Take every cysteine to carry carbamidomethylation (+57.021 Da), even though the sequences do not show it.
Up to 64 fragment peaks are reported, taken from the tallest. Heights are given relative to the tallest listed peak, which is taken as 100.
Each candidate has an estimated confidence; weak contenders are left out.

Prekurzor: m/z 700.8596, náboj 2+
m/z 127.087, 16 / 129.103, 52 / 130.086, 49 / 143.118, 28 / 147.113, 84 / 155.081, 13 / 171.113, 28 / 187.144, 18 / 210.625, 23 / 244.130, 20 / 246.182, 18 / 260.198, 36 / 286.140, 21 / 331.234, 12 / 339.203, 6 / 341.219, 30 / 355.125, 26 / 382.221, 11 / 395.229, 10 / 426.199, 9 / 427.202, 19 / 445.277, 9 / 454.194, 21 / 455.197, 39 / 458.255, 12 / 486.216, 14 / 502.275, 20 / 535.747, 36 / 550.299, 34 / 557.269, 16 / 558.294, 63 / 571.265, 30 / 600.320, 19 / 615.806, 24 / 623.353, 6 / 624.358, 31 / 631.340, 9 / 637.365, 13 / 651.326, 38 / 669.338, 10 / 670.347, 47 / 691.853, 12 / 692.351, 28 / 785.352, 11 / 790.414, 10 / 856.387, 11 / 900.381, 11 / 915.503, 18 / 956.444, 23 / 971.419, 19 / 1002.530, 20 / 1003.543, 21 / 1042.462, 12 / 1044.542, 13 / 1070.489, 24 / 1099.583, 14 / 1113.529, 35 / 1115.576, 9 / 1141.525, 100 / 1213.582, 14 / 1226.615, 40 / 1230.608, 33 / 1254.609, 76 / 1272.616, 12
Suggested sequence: VADAEQRGENALK
Match confidence: very high
Runners-up: none
Chemical formula: C57H97N19O22
Mass error: -0.6 ppm
Share of listed intensity explained: 61%
Bond coverage: 10 of 12
Peak assignments: [(1141.525, "b11"), (147.113, "y1"), (1254.609, "b12"), (558.294, "y10²⁺"), (129.103, "y1-H2O"), (130.086, "y1-NH3"), (1226.615, "a12"), (651.326, "y12²⁺"), (260.198, "y2"), (535.747, "b10²⁺"), (1113.529, "a11"), (1230.608, "y11"), (571.265, "b11²⁺"), (143.118, "a2"), (171.113, "b2"), (692.351, "precursor-NH3²⁺"), (615.806, "y11²⁺"), (1070.489, "b10"), (956.444, "b9"), (286.140, "b3"), (915.503, "y8"), (486.216, "b5"), (1213.582, "y11-NH3"), (1044.542, "y9"), (458.255, "y8²⁺"), (331.234, "y3"), (691.853, "precursor-H2O²⁺"), (1115.576, "y10"), (445.277, "y4"), (631.340, "y6")]

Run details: Sample organism: Homo sapiens. Recorded for this sample: material: stimulated saliva; extract: LysC and trypsin digest; method: nano-LC C18 reversed phase, Q Exactive HF, top12 DDA HCD. Fragmentation was done with HCD.